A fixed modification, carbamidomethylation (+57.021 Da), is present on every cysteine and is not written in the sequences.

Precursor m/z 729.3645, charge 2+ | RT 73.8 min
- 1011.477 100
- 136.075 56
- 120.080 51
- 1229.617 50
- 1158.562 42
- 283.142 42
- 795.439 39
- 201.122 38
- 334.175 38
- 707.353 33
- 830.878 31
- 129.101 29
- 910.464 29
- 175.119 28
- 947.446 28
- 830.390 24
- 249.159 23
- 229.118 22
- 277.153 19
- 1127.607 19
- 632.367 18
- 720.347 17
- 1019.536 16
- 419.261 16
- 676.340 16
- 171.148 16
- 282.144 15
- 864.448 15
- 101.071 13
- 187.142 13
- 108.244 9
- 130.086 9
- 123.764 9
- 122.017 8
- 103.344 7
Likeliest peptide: EVAFTDYSSIAVR (99%)
Mods: none
Elemental formula: C65H100N16O22
Calculated mass: 1456.7198 Da
Precursor mass error: -3.7 ppm
Share of listed intensity explained: 37%
Bonds covered: 5 of 12
Protein match: Transmembrane protein (TGME49_245610, S8G007)
Location: 681-693
Taxon: Toxoplasma gondii
Measured neutral mass: 1456.714 Da
Residues whose order the peaks leave open: E1-V2, A3-T5, S8-V12
Fragment annotation: 136.075 Y immonium | 120.080 F immonium | 1229.617 y11+ | 795.439 y7+ | 201.122 a2+ | 910.464 y8+ | 175.119 y1+ | 229.118 b2+ | 632.367 y6+ | 282.144 b3-H2O+

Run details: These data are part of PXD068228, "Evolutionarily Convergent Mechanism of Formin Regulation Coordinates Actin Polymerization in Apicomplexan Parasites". The biological material was derived from Toxoplasma gondii ME49. Recorded for this sample: strain: ME49; extract: in-gel tryptic digest. Cleaved with trypsin. The peptides were measured on Orbitrap Eclipse.